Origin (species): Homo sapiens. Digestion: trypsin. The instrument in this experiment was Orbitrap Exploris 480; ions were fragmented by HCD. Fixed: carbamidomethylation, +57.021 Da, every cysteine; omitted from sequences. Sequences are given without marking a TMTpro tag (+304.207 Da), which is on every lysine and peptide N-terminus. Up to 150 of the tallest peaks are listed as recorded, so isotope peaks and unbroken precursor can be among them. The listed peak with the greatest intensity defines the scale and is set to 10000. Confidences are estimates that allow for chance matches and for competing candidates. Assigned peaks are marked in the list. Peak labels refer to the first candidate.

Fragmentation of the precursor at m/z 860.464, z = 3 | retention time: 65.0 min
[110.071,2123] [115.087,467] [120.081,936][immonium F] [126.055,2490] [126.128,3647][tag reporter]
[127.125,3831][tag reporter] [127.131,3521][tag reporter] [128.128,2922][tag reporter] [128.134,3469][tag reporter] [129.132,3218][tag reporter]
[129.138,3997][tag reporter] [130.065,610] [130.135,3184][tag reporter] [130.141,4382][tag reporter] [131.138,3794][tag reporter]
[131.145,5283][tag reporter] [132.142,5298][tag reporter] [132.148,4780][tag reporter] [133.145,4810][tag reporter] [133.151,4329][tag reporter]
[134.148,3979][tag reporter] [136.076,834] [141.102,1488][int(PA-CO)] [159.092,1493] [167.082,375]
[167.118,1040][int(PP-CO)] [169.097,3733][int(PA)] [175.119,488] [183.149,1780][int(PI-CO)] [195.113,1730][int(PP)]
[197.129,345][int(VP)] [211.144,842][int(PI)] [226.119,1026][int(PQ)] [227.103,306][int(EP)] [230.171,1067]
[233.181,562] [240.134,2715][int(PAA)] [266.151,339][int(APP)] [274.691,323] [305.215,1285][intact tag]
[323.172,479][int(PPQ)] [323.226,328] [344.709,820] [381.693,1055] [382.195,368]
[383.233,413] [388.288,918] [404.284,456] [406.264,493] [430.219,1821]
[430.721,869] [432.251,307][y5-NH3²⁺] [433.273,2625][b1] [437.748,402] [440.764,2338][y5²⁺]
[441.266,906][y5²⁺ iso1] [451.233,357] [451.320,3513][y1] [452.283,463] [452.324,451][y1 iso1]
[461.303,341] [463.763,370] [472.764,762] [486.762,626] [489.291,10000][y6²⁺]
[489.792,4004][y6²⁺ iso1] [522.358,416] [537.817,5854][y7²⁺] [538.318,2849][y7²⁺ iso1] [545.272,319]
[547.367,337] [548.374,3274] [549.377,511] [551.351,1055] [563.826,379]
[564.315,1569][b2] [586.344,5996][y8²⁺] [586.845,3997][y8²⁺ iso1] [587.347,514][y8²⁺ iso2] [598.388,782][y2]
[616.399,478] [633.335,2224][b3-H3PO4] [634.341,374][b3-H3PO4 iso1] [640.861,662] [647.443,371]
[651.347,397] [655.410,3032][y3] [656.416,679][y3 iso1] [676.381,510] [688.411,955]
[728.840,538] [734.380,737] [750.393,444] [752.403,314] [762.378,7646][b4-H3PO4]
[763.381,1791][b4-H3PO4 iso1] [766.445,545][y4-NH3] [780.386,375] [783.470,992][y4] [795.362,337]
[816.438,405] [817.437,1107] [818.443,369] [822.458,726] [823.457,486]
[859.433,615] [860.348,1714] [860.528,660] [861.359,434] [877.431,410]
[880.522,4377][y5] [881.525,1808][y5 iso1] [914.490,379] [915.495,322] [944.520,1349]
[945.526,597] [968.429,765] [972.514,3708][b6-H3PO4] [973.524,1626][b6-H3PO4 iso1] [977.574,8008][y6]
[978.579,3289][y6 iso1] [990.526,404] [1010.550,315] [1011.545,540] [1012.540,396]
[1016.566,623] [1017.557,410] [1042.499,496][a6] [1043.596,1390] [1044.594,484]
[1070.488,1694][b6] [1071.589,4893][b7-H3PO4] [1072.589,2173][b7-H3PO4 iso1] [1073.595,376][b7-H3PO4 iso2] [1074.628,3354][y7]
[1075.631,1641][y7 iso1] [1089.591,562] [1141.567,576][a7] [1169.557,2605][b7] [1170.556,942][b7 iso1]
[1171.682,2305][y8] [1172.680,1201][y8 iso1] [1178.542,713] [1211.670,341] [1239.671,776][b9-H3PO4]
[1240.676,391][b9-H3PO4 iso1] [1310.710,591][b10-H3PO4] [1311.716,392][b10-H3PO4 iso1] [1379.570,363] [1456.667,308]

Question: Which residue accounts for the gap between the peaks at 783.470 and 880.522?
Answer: A difference of 97.052 is observed; it matches proline (P), residue mass 97.053.

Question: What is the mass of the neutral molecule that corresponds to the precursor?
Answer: 2578.370 Da, where the mass equals 3 times (m/z − 1.00728).

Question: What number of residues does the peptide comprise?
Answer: 18 residues in total.

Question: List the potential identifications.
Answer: QMS(ph)EPIVPAAPPPPQGFK, 0.90

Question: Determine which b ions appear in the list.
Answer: b1, b2, b6 and b7.

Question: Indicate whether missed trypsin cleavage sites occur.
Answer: None.